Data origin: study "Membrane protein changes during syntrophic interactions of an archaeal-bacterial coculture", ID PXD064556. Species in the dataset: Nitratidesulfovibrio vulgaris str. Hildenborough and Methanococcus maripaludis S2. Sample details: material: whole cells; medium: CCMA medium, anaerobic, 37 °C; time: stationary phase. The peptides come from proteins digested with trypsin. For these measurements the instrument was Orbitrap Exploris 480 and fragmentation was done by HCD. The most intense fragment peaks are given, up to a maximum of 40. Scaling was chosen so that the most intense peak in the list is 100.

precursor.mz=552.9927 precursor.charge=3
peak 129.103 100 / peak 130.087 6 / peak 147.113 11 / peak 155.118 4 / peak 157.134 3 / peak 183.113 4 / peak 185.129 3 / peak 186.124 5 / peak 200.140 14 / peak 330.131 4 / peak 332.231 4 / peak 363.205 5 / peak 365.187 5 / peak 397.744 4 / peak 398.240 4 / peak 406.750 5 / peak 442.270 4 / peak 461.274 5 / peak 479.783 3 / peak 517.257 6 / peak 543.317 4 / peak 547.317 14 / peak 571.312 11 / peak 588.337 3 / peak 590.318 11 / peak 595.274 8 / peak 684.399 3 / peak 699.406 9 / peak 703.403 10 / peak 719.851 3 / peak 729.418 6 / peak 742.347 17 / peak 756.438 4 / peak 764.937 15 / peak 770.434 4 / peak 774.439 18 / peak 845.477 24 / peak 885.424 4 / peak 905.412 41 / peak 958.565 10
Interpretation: KAEEIKLAAIEEGKK
Confidence: 99%
Theoretical neutral mass: 1655.9458 Da; Bonds covered: 11 of 14; Protein: A1A0 ATPase, subunit H (atpH, Q6LYF3); Species: Methanococcus maripaludis; Neutral mass: 1655.956 Da; Order taken from the database: E3-I5, G13-K14
Marked peaks:
peak 129.103 100 "y_1-H2O" / peak 130.087 6 "y_1-NH3" / peak 147.113 11 "y_1" / peak 155.118 4 "unassigned" / peak 157.134 3 "int(LA-CO)" / peak 183.113 4 "b_2-NH3" / peak 185.129 3 "int(LA)" / peak 186.124 5 "int(GK)" / peak 200.140 14 "b_2" / peak 330.131 4 "int(AEE)" / peak 332.231 4 "y_3" / peak 363.205 5 "unassigned" / peak 365.187 5 "unassigned" / peak 397.744 4 "b_7-H2O++" / peak 398.240 4 "b_7-NH3++" / peak 406.750 5 "b_7++" / peak 442.270 4 "b_8++" / peak 461.274 5 "y_4" / peak 479.783 3 "y_9++" / peak 517.257 6 "unassigned" / peak 543.317 4 "a_5" / peak 547.317 14 "precursor-NH3+++" / peak 571.312 11 "b_5" / peak 588.337 3 "unassigned" / peak 590.318 11 "y_5" / peak 595.274 8 "unassigned" / peak 684.399 3 "unassigned" / peak 699.406 9 "b_6" / peak 703.403 10 "y_6" / peak 719.851 3 "unassigned" / peak 729.418 6 "y_13++" / peak 742.347 17 "unassigned" / peak 756.438 4 "unassigned" / peak 764.937 15 "y_14++" / peak 770.434 4 "unassigned" / peak 774.439 18 "y_7" / peak 845.477 24 "y_8" / peak 885.424 4 "unassigned" / peak 905.412 41 "unassigned" / peak 958.565 10 "y_9"
Further peaks fit a co-eluting peptide: AKYFTESMK, charge 2, m/z 552.78; its peaks: b_3 363.205, y_3 365.187, y_5 595.274, y_6 742.347, y_7 905.412